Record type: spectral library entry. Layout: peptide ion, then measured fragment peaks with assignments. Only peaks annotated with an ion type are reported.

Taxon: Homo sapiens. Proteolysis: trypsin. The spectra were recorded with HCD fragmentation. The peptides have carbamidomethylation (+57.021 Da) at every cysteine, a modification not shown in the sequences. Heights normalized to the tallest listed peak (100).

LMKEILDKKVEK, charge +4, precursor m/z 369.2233
72.082 6 imm(V)
74.061 2 y1^2+
84.045 2 imm(E-H2O)
84.081 44 imm(K-NH3)
86.097 100 imm(L/I)
101.108 2 imm(K)
102.055 2 imm(E)
104.053 18 imm(M)
129.102 59 y1-H2O
130.086 8 y1-NH3
147.113 10 y1
201.124 2 int. LD-CO
215.139 5 int. EI-CO
217.137 6 a2
229.119 2 int. LD
243.134 2 int. EI
244.130 2 int. DK
258.145 5 y2-H2O
260.141 3 int. MK
276.155 4 y2
307.697 5 y5-NH3^2+
316.211 11 y5^2+
357.214 2 y3-H2O
364.721 2 b6^2+
373.228 2 b3
373.724 3 y6^2+
375.224 6 y3
389.185 3 int. MKE
410.588 2 y10^3+
430.266 5 y7^2+
454.269 6 y11^3+
474.275 3 a4
485.310 3 y4-H2O
486.807 3 y8^2+
502.268 4 b4
503.324 6 y4
542.324 7 y9-H2O^2+
551.330 5 y9^2+
606.372 2 y10-H2O^2+
606.870 2 y10-NH3^2+
615.375 8 y10^2+
631.416 3 y5
746.440 4 y6
859.526 2 y7
P(correct): 99%

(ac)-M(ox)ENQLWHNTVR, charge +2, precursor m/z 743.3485
101.071 5 imm(Q)
102.055 12 imm(E)
110.072 26 imm(H)
175.119 40 y1
190.053 68 b1
226.081 15 int. EN-H2O
243.108 16 int. NQ
244.093 7 int. EN
255.096 12 b2-CH4SO
274.186 5 y2
319.095 4 b2
354.140 7 int. ENQ-H2O
369.140 7 b3-CH4SO
372.150 16 int. ENQ
375.234 11 y3
433.141 12 b3
489.278 45 y4
497.198 13 b4-CH4SO
544.170 6 b4-NH3
561.197 31 b4
584.305 7 y9^2+
610.280 11 b5-CH4SO
626.337 89 y5
640.316 5 y10-NH3^2+
648.823 7 y10^2+
674.276 16 b5
711.348 45 parent-CH4SO^2+
812.415 100 y6
925.500 51 y7
1036.520 4 y8-NH3
1053.548 17 y8
1167.595 6 y9
P(correct): 99%